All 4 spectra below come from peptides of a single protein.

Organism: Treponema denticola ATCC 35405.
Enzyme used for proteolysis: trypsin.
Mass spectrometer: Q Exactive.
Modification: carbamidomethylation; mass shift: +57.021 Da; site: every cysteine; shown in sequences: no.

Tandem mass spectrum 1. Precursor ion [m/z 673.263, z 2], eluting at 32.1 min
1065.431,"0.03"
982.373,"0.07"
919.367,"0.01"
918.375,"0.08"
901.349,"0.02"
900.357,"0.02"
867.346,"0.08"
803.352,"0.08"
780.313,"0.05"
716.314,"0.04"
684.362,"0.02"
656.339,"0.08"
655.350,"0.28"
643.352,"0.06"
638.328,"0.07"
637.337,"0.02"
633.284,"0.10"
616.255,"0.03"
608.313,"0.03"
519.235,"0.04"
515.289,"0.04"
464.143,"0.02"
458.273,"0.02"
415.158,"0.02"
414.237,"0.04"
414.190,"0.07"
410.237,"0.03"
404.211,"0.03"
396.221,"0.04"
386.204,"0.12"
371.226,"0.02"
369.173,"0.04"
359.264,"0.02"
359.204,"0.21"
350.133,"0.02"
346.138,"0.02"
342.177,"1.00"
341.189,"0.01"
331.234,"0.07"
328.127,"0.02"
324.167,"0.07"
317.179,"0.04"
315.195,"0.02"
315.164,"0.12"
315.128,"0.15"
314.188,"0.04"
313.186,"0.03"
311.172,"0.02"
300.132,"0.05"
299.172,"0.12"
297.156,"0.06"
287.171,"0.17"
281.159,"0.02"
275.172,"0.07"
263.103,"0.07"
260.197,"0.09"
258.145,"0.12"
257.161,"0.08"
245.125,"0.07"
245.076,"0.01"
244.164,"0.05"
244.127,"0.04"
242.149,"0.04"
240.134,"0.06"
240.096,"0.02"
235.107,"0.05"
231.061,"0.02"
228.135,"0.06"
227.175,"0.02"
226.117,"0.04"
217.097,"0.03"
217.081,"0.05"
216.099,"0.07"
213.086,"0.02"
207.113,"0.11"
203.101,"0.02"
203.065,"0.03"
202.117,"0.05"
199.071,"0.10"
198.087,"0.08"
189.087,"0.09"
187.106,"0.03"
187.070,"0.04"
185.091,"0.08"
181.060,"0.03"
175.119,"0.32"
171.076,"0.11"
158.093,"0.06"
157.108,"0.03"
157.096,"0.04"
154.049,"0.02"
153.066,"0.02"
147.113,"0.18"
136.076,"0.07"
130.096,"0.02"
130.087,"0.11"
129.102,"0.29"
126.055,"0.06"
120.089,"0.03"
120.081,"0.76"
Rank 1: ESFDSM(ox)NDEQK
Match confidence: 0.99
Fragment assignments: 120.081 (immonium F), 129.102 (y1-H2O), 147.113 (y1), 386.204 (y3-H2O), 258.145 (y2-NH3), 130.087 (y1-NH3), 633.284 (y5), 199.071 (b2-H2O), 189.087 (a2), 257.161 (y2-H2O), 918.375 (y8-CH4SO), 803.352 (y7-CH4SO), 867.346 (y7), 275.172 (y2), 982.373 (y8), 780.313 (y6), 217.081 (b2), 519.235 (y4), 716.314 (y6-CH4SO), 616.255 (y5-NH3), 404.211 (y3), 350.133 (internal-SFD), 464.143 (internal-DSM(ox)N), 346.138 (b3-H2O)

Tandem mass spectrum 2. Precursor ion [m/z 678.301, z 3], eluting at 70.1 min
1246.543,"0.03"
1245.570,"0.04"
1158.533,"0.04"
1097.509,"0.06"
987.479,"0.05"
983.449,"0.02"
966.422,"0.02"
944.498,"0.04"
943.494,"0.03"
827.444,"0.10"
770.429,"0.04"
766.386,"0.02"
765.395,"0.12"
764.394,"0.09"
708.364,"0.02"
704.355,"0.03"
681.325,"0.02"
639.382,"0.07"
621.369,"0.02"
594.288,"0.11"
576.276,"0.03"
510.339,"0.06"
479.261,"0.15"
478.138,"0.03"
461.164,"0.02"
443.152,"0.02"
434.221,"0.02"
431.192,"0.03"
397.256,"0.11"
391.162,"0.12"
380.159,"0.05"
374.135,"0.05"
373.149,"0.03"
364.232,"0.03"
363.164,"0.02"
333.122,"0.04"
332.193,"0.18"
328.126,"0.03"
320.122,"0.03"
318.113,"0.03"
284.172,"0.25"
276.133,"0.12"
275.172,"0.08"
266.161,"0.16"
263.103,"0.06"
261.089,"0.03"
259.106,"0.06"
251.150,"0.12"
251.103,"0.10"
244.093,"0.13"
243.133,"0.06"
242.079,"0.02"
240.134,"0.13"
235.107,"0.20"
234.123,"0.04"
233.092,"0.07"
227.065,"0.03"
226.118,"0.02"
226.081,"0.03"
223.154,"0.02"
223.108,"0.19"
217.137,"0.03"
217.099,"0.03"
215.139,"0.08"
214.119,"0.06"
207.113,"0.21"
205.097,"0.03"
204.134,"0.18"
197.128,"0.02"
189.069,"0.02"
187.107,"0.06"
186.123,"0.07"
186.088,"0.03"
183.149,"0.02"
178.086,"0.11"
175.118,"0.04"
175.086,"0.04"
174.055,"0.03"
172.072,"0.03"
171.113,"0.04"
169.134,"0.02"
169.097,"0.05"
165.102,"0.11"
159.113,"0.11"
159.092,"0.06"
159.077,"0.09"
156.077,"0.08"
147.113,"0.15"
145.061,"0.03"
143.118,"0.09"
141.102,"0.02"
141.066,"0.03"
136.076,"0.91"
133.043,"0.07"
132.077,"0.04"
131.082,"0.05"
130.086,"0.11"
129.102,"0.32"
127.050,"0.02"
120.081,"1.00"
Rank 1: YSFQDFSGNCGMEILHK
Match confidence: 0.99
Fragment assignments: 120.081 (immonium F), 136.076 (immonium Y), 129.102 (y1-H2O), 284.172 (y2), 223.108 (a2), 266.161 (y2-H2O), 147.113 (y1), 391.162 (internal-FQD), 130.086 (y1-NH3), 397.256 (y3), 827.444 (y7), 251.103 (b2), 233.092 (b2-H2O), 639.382 (y5), 133.043 (immonium C(cam)), 510.339 (y4), 259.106 (internal-SGN), 380.159 (b3-H2O), 987.479 (y8), 1245.570 (y11), 1158.533 (y10), 770.429 (y6), 318.113 (internal-GME), 364.232 (internal-ILH), 363.164 (internal-SFQ), 621.369 (y5-H2O)

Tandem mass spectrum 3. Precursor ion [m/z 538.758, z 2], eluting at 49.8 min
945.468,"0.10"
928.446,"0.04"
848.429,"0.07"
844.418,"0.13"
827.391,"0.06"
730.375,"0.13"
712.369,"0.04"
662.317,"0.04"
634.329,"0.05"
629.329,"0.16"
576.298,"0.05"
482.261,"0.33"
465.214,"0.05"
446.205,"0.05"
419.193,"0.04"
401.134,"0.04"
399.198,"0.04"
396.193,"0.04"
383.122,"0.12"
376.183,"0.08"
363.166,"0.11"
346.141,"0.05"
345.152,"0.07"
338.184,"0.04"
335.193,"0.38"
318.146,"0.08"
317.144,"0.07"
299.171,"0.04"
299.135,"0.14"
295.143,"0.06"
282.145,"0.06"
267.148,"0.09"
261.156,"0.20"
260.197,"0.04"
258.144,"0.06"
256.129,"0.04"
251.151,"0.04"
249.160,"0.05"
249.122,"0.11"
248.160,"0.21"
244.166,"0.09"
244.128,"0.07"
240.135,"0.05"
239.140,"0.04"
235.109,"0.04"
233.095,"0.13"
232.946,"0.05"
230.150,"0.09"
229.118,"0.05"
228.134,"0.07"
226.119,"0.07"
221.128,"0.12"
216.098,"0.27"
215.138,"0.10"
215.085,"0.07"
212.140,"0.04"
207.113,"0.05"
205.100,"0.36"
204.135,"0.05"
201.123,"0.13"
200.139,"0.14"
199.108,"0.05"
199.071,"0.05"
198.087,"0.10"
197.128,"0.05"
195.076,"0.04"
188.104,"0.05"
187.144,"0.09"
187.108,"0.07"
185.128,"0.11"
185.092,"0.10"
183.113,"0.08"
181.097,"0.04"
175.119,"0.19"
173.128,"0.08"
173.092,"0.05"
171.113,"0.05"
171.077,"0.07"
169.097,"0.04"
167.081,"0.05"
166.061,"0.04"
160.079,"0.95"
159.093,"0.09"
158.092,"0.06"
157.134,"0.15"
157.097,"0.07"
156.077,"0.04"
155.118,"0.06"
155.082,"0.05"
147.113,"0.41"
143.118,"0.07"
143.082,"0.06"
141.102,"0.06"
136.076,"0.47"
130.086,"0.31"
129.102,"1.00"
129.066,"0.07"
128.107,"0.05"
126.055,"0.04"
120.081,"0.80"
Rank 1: MTNTFFSTK
Match confidence: 0.99
Fragment assignments: 129.102 (y1-H2O), 120.081 (immonium F), 147.113 (y1), 335.193 (y3), 205.100 (a2), 482.261 (y4), 130.086 (y1-NH3), 248.160 (y2), 629.329 (y5), 299.135 (internal-TNT-H2O), 730.375 (y6), 233.095 (b2), 844.418 (y7), 363.166 (internal-NTF), 945.468 (y8), 230.150 (y2-H2O), 317.144 (internal-TNT), 215.085 (b2-H2O), 827.391 (y7-NH3), 396.193 (internal-TFF), 928.446 (y8-NH3), 712.369 (y6-H2O)

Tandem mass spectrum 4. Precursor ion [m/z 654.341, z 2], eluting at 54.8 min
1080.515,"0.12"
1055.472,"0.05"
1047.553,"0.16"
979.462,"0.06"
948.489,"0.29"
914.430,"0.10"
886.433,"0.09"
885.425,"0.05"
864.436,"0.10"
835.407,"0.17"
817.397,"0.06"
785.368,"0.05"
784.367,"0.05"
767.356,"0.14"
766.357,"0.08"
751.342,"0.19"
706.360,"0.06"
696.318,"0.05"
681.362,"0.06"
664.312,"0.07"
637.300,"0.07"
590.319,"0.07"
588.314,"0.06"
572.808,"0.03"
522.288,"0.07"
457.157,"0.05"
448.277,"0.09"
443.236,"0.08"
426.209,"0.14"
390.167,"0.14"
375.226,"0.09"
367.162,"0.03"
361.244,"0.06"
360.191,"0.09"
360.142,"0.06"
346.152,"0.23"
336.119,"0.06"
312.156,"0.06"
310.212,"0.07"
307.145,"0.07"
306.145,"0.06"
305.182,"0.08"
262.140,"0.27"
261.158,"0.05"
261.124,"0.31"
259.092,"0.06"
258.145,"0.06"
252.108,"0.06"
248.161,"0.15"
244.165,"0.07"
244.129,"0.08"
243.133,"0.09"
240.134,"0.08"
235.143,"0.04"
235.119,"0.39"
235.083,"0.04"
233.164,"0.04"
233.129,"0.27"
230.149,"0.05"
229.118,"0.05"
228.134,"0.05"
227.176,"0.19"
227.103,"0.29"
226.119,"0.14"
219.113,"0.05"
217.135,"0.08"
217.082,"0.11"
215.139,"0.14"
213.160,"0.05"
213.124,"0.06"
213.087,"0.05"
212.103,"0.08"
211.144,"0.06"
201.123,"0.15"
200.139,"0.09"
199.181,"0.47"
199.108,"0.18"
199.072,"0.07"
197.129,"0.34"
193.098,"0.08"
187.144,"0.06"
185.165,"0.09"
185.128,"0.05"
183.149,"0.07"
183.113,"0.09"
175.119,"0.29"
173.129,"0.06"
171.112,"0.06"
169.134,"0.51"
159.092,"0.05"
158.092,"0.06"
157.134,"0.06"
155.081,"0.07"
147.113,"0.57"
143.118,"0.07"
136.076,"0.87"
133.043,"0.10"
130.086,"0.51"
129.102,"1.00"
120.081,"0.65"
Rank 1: YPVIEEESLTK
Match confidence: 0.99
Fragment assignments: 129.102 (y1-H2O), 136.076 (immonium Y), 147.113 (y1), 130.086 (y1-NH3), 261.124 (b2), 948.489 (y8), 233.129 (a2), 835.407 (y7), 1047.553 (y9), 248.161 (y2), 448.277 (y4), 360.191 (b3), 310.212 (internal-PVI), 817.397 (y7-H2O), 706.360 (y6), 361.244 (y3), 230.149 (y2-H2O), 572.808 (y10++)

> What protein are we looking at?
Modulator of DNA gyrase family protein (TDE_1309, Q73N47).

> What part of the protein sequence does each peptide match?
YPVIEEESLTK (109-119), ESFDSMNDEQK (127-137), YSFQDFSGNCGMEILHK (201-217), MTNTFFSTK (358-366).

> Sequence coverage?
The coverage comes to 48 of 475 residues, or 10%.